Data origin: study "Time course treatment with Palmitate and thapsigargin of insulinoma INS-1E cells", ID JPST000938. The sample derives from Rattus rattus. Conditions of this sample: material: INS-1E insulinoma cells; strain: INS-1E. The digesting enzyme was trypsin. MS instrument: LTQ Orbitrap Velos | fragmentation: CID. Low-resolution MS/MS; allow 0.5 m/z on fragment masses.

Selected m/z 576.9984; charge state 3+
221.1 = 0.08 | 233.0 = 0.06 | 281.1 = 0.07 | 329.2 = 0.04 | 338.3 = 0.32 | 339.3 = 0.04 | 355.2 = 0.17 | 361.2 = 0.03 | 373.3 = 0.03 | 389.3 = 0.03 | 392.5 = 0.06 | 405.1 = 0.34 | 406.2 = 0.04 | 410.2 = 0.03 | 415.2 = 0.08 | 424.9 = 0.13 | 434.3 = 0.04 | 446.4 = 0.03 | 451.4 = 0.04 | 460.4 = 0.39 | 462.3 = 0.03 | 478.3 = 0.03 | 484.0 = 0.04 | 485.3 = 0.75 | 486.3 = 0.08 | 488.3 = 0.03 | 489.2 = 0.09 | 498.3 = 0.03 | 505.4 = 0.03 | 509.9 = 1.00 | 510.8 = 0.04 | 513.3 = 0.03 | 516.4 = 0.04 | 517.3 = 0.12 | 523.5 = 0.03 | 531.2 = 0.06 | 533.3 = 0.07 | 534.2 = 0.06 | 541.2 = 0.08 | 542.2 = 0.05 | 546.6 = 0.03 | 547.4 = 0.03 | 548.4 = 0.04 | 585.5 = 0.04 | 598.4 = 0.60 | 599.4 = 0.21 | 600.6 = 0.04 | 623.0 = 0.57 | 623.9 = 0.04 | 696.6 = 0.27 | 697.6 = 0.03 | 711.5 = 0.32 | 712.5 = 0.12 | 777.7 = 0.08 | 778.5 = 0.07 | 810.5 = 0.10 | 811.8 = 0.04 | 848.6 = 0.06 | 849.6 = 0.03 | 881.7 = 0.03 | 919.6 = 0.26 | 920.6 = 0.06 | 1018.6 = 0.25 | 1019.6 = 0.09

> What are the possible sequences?
(itraq8)-EITEAAVLLFYR (99%)

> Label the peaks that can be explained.
y2+	338.3
b5++	424.9
b1+	434.3
b6++	460.4
y3+	485.3
y3+ 13C	486.3
b7++	509.9
b2+	547.4
y4+	598.4
y4+ 13C	599.4
b9++	623.0
b10++	696.6
y5+	711.5
y5+ 13C	712.5
b4+ or b11++	777.7
y6+	810.5
b5+	848.6
b5+ 13C	849.6
y7+	881.7
b6+	919.6
b6+ 13C	920.6
b7+	1018.6
b7+ 13C	1019.6